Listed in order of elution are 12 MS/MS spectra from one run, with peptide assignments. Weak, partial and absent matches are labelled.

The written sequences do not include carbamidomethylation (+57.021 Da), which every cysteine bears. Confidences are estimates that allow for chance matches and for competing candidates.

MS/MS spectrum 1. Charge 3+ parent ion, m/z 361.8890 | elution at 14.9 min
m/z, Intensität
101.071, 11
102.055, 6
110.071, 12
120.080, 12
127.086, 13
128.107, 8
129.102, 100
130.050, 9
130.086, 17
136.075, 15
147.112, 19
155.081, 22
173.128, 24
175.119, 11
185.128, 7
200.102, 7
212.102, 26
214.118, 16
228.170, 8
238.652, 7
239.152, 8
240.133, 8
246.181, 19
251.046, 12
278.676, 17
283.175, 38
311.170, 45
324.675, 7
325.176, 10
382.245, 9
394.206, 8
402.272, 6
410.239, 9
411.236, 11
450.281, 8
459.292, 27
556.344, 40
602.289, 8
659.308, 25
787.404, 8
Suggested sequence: VKQATPGGVVK [firm]
Matched peaks:
101.071 Imm-Q
129.102 y1-H2O
130.086 y1-NH3
147.112 y1
173.128 y3^2+
212.102 int. PGG
214.118 int. GGV
228.170 b2
246.181 y2
278.676 y6^2+
311.170 int. PGGV
402.272 y4
410.239 b4-NH3
459.292 y5
556.344 y6

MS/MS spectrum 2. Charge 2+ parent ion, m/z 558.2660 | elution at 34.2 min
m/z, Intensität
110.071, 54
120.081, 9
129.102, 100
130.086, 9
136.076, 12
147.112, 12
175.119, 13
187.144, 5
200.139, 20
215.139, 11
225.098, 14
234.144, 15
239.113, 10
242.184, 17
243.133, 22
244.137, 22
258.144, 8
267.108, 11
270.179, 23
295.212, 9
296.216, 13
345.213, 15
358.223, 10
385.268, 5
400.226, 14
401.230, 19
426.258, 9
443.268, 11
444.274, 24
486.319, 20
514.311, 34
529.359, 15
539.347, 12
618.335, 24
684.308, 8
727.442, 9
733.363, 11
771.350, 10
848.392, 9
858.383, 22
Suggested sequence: SGLSSTYADSK [good]
Matched peaks:
129.102 y1-H2O
130.086 y1-NH3
136.076 Imm-Y
147.112 y1
234.144 y2
258.144 b3
771.350 y7
858.383 y8

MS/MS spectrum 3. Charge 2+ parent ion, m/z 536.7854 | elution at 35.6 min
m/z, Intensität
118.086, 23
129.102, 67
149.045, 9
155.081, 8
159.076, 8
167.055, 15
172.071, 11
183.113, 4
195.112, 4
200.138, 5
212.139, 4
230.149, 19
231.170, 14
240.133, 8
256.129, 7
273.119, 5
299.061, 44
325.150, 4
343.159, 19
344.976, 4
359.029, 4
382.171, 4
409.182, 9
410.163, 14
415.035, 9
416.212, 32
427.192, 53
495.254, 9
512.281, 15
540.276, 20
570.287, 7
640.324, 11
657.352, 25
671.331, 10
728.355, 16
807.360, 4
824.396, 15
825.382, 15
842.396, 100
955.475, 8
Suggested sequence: TKGEPGTGNIV [firm]
Matched peaks:
118.086 y1
155.081 int. PG
159.076 int. GT
172.071 int. GN
212.139 b2-H2O
230.149 b2
231.170 y2
256.129 int. PGT
273.119 int. TGN
416.212 b4
427.192 int. PGTGN
495.254 b5-H2O
540.276 int. PGTGNI
570.287 b6
640.324 y7-NH3
657.352 y7
671.331 b7
728.355 b8
824.396 b9-H2O
842.396 b9
955.475 b10

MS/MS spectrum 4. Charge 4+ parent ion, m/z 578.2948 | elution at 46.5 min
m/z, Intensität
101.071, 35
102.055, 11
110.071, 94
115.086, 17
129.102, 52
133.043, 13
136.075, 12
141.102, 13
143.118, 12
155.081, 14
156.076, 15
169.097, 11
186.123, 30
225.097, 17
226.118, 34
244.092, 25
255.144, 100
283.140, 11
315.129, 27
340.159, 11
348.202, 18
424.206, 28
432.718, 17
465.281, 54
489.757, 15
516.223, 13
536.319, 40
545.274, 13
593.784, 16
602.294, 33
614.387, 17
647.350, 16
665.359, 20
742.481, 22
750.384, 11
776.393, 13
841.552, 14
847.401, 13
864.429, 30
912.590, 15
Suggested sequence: HSKPTQANPQGGISNQEAPIHV [good]
Matched peaks:
101.071 Imm-Q
102.055 Imm-E
110.071 Imm-H
141.102 int. AP-CO
169.097 int. AP
225.097 b2
226.118 int. PQ
255.144 y2
283.140 int. ANP
340.159 int. NPQ
348.202 int. PIH
424.206 b8-NH3^2+
432.718 b8^2+
465.281 y4
536.319 y5
545.274 b10^2+
593.784 b12-NH3^2+
602.294 b12^2+
647.350 y6-H2O
665.359 y6
750.384 b7
776.393 y7-NH3
847.401 b8-NH3
864.429 b8

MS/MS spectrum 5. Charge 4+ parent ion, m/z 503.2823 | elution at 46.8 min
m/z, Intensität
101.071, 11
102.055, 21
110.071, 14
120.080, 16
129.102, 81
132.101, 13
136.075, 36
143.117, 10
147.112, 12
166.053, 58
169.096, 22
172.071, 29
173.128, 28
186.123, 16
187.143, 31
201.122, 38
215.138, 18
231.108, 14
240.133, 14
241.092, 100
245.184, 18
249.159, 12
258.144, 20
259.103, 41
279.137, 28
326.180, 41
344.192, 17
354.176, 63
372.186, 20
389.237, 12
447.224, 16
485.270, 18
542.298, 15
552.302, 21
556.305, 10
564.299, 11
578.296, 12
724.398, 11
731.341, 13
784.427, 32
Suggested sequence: TGGKQIKVEEGQTVYIEK selected as M+3 [fair]
Matched peaks:
101.071 Imm-Q
102.055 Imm-E
129.102 y1-H2O
136.075 Imm-Y
147.112 y1
258.144 y2-H2O
326.180 b4-H2O
344.192 b4
389.237 y3
552.302 y4
564.299 b11^2+

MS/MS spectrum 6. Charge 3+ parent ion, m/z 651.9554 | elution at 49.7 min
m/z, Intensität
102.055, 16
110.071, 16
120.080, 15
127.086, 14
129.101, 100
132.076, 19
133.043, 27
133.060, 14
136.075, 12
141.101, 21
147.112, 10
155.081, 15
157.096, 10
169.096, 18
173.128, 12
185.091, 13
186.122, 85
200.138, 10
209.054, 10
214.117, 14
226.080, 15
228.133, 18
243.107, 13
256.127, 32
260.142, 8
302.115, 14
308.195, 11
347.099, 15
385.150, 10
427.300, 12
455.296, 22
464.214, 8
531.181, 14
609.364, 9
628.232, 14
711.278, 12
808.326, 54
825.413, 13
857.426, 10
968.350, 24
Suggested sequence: KLNVPGM[Oxidation]TECPSCGEMK [good]
Matched peaks:
102.055 Imm-E
129.101 y1-H2O
133.043 Imm-C(cam)
147.112 y1
260.142 y2-H2O
427.300 a4
455.296 b4
464.214 y4
609.364 b6
711.278 y6
808.326 y7
968.350 y8

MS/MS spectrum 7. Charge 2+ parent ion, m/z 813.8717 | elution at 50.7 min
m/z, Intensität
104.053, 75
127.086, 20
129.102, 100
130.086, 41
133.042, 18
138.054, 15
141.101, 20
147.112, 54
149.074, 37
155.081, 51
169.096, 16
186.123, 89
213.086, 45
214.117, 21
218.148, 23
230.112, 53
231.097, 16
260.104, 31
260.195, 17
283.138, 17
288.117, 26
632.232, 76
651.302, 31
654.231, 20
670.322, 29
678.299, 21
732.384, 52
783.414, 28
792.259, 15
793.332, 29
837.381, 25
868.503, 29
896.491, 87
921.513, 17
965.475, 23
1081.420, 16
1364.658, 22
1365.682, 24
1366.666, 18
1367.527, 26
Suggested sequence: FRVCDDCQATNIK [good]
Matched peaks:
129.102 y1-H2O
130.086 y1-NH3
133.042 Imm-C(cam)
147.112 y1
260.195 y2
678.299 b5
793.332 b6
1081.420 b8
1367.527 b11

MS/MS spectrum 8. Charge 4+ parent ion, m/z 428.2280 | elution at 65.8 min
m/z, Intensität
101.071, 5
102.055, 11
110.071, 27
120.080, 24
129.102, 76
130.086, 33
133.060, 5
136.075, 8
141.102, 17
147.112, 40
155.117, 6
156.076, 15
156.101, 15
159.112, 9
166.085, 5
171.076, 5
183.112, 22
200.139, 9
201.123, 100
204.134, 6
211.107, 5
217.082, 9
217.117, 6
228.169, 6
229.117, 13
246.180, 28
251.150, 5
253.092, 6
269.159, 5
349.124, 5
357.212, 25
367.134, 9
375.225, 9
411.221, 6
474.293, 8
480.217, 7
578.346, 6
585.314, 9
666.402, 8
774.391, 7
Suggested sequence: DINDHLKVGDQVEVK selected as M+1 [good]
Matched peaks:
101.071 Imm-Q
102.055 Imm-E
110.071 Imm-H
129.102 y1-H2O
130.086 y1-NH3
147.112 y1
201.123 a2
211.107 b2-H2O
228.169 y2-H2O
229.117 b2
246.180 y2
251.150 int. HL
253.092 int. DH
357.212 y3-H2O
367.134 int. NDH
375.225 y3
474.293 y4
480.217 int. INDH
585.314 y5-NH3
774.391 y7

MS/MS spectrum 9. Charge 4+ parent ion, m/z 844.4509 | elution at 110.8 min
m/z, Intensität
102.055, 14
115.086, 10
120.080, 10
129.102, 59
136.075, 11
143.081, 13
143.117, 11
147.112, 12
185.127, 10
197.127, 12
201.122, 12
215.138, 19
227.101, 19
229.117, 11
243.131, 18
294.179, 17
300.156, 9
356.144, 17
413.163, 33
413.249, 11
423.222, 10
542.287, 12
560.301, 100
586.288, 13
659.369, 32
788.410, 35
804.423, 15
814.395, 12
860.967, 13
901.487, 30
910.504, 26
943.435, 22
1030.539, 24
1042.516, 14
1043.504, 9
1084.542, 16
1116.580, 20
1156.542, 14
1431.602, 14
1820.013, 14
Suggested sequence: GNKLVLNVGYSHPVEIVPEEGIEIEVPSQTK [good]
Matched peaks:
102.055 Imm-E
129.102 y1-H2O
136.075 Imm-Y
147.112 y1
197.127 int. PV
201.122 int. VE-CO
215.138 int. EI-CO
227.101 int. PE
229.117 int. VE
243.131 int. EI
300.156 int. EGI
356.144 int. PEE
413.163 int. PEEG
413.249 b4
542.287 y5-H2O
560.301 y5
659.369 y6
788.410 y7
804.423 b15^2+
860.967 b16^2+
901.487 y8
910.504 b17^2+
1030.539 y9
1116.580 b21^2+
1820.013 b17

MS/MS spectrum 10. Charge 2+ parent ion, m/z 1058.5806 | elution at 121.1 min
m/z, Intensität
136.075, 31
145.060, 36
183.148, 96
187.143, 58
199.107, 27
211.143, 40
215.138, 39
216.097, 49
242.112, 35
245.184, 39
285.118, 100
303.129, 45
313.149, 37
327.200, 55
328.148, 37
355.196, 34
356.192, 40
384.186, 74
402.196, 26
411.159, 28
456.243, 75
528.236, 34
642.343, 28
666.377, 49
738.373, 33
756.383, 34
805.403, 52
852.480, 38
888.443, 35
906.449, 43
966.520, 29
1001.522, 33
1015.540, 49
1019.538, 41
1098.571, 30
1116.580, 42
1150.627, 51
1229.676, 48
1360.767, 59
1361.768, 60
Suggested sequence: SGASVSGPIPLPTEKSVYTIL [good]
Matched peaks:
136.075 Imm-Y
145.060 b2
216.097 b3
242.112 int. SGP
245.184 y2
285.118 b4-H2O
303.129 b4
328.148 int. PTE
355.196 int. SGPI
384.186 b5-H2O
402.196 b5
456.243 int. PTEK
528.236 b7-H2O
642.343 int. PTEKSV
666.377 int. PLPTEK
738.373 b9-H2O
756.383 b9
966.520 b11
1150.627 y10
1360.767 y12
1361.768 y12 13C

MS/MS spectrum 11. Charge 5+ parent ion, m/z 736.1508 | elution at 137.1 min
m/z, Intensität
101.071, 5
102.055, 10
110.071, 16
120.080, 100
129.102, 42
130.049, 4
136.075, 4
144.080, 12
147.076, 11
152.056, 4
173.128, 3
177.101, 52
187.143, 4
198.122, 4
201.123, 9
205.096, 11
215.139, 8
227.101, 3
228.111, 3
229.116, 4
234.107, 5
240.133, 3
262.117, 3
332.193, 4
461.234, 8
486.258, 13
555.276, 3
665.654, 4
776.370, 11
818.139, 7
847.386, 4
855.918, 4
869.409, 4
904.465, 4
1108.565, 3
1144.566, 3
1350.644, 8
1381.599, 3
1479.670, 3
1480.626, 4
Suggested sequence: GFGFIEREN[Deamidated]GDDVFVHFSAIQSDGFKSLDEGQK [speculative]; alternatively GFGFIERENGDDVFVHFSAIQ[Deamidated]SDGFKSLDEGQK [speculative]; alternatively GFGFIERENGDDVFVHFSAIQSDGFKSLDEGQK selected as M+1 [speculative]
Matched peaks, taking the likeliest candidate:
101.071 Imm-Q
102.055 Imm-E
110.071 Imm-H
120.080 Imm-F
129.102 y1-H2O
173.128 int. SL-CO
177.101 a2
201.123 int. SL
205.096 b2
229.116 int. LD
262.117 b3
332.193 y3
461.234 y4
776.370 y7
904.465 y8
1108.565 y10

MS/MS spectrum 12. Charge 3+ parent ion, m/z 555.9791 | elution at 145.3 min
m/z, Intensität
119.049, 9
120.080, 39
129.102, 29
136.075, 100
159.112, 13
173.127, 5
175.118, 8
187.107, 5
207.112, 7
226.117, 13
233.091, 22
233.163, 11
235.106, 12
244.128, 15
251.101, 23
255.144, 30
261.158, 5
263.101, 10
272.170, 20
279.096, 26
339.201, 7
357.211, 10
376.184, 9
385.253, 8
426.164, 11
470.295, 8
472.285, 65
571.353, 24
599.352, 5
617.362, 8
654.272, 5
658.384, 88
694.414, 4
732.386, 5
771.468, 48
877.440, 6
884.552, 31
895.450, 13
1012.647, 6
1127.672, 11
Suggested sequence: YDFLDKLISVSLPR [firm]
Matched peaks:
120.080 Imm-F
136.075 Imm-Y
159.112 int. SV-CO
175.118 y1
187.107 int. SV
233.163 int. FL-CO
235.106 int. DF-CO
244.128 int. DK
251.101 a2
255.144 y2-NH3
261.158 int. FL
263.101 int. DF
272.170 y2
279.096 b2
357.211 int. LDK
376.184 int. DFL
385.253 y3
426.164 b3
470.295 int. LDKL
472.285 y4
571.353 y5
654.272 b5
658.384 y6
694.414 y12^2+
771.468 y7
877.440 b7-H2O
884.552 y8
895.450 b7
1012.647 y9
1127.672 y10

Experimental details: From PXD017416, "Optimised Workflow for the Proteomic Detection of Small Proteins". The specimen is from Bacillus subtilis subsp. subtilis str. 168. Sample conditions: strain: 168 trp+; material: cells (intracellular proteins); extract: Lys-C digest; method: Q Exactive, HCD. How were the ions fragmented? By HCD.